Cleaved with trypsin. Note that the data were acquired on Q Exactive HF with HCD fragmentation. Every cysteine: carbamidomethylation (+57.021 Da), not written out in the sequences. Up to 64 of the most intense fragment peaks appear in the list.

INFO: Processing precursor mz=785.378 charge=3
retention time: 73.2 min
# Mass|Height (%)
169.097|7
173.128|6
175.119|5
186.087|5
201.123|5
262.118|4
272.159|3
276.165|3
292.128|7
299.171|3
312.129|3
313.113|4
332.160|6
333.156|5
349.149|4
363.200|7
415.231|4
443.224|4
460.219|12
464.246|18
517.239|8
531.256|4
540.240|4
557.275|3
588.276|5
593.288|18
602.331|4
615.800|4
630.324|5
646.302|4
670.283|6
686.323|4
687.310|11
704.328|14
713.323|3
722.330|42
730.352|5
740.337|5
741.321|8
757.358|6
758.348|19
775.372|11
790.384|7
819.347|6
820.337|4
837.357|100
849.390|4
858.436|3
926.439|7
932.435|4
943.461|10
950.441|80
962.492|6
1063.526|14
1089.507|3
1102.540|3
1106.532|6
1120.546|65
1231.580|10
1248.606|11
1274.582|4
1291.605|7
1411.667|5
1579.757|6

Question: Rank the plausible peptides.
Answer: ANSGINFAPAYQGLIDEETSTR - 99%

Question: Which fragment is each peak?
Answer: 175.12 (y(1)); 276.17 (y(2)); 363.20 (y(3)); 464.25 (y(4)); 593.29 (y(5)); 722.33 (y(6)); 837.36 (y(7)); 950.44 (y(8)); 1063.53 (y(9)); 1120.55 (y(10)); 1248.61 (y(11)); 1411.67 (y(12)); 1579.76 (y(14)); 790.38 (y(14)²⁺); 186.09 (b(2)); 443.22 (b(5)); 704.33 (b(7)); 775.37 (b(8)); 943.46 (b(10)); 1106.53 (b(11)); 1291.61 (b(13)); 819.35 (y(7)-H2O); 820.34 (y(7)-NH3); 932.44 (y(8)-H2O); 1102.54 (y(10)-H2O); 1231.58 (y(11)-NH3); 615.80 (y(11)-H2O²⁺); 312.13 (b(4)-H2O); 313.11 (b(4)-NH3); 540.24 (b(6)-NH3); 686.32 (b(7)-H2O); 687.31 (b(7)-NH3); 757.36 (b(8)-H2O); 758.35 (b(8)-NH3); 926.44 (b(10)-NH3); 1089.51 (b(11)-NH3); 1274.58 (b(13)-NH3); 415.23 (a(5)); 169.10 (internal AP); 262.12 (internal NF); 292.13 (internal YQ); 299.17 (internal QGL); 332.16 (internal PAY); 333.16 (internal NFA); 349.15 (internal YQG); 460.22 (internal PAYQ); 517.24 (internal PAYQG); 630.32 (internal PAYQGL)

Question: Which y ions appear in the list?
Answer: y1, y2, y3, y4, y5, y6, y7, y8, y9, y10, y11, y12 and y14.

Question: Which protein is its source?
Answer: Putative SusD/RagB family protein (PBR_2392, D8DUB6), residues 368 to 389.

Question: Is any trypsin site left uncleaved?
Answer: No.